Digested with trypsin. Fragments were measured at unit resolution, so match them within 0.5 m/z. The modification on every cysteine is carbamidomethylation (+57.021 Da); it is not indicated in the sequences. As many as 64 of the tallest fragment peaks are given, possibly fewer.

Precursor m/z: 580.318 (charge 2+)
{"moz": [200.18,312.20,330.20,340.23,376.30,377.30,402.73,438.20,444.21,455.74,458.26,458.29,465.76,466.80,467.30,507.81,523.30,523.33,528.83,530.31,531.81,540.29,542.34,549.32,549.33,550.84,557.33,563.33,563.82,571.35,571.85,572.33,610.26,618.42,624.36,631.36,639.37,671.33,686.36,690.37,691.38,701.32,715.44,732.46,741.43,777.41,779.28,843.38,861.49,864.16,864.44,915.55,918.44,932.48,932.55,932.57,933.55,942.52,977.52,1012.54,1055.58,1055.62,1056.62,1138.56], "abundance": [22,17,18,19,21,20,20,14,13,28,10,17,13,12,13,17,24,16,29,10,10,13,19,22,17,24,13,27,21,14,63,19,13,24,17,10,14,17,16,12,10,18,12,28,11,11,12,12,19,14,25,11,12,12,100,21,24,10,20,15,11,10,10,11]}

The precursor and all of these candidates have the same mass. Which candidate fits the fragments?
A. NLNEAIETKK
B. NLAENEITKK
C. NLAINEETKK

B, which is NLAENEITKK.

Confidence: 99%
Peak identities:
376.30,y3
618.42,y5
732.46,y6
861.49,y7
932.55,y8
523.30,y9 2+
542.34,b5
671.33,b6
715.44,y6-NH3
915.55,y8-NH3
200.18,a2
571.35,p-H2O 2+